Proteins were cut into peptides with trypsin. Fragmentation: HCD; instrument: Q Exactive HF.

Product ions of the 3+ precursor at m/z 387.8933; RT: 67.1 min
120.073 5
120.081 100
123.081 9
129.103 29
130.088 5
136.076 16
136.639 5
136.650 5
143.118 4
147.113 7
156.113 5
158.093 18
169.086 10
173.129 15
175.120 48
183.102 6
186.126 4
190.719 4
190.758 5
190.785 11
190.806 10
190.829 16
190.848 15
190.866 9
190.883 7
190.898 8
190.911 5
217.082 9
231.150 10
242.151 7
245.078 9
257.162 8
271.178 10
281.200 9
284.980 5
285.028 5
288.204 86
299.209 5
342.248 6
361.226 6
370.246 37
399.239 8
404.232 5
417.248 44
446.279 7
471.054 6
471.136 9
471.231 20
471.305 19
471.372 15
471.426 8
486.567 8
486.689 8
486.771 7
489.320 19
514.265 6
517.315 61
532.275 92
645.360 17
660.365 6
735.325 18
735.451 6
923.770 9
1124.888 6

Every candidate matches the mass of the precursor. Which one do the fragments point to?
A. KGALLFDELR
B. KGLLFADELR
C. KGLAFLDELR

Best fit: C
Number of matched b and y ions: 7 for A, 6 for B and 9 for C.

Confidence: 99%
Peak labels:
175.120 y1
288.204 y2
417.248 y3
532.275 y4
645.360 y5
186.126 b2
299.209 b3
370.246 b4
517.315 b5
158.093 y1-NH3
271.178 y2-NH3
399.239 y3-H2O
514.265 y4-H2O
281.200 b3-H2O
489.320 a5
217.082 int(DE-CO)
242.151 int(GLA)
245.078 int(DE)
120.081 imm(F)